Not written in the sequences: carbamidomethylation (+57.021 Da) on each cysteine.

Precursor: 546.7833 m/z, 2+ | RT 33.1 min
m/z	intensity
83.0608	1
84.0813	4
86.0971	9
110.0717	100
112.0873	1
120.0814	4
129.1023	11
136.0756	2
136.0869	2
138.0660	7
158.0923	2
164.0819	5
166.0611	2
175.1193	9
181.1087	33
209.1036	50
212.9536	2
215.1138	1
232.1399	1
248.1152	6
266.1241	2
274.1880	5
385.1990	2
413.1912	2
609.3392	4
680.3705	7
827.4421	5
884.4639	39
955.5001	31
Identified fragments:
y1 175.1193
y2 232.1399
y5 609.3392
y6 680.3705
y7 827.4421
y8 884.4639
y9 955.5001
b2 209.1036
b3 266.1241
b4 413.1912
y1-NH3 158.0923
y2-NH3 215.1138
b3-H2O 248.1152
a2 181.1087
a4 385.1990
L/I immonium 86.0971
H immonium 110.0717
R-NH3 immonium 112.0873
F immonium 120.0814
Y immonium 136.0756
Interpretation: HAGFAYTLGR (0.99)
PTMs: none
Calculated mass: 1091.5512 Da
Precursor mass error: +0.7 ppm
Intensity explained: 89%
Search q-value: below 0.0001
Measured neutral mass: 1091.552 Da
Order taken from the database: Y6-L8

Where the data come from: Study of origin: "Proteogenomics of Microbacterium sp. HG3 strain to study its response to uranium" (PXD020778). The material is from Microbacterium sp. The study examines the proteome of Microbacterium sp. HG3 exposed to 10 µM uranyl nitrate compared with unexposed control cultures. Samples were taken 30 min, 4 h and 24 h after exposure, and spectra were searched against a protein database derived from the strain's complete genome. Recorded for this sample: strain: HG3. Digestion enzyme: trypsin. Data acquired on Q Exactive HF.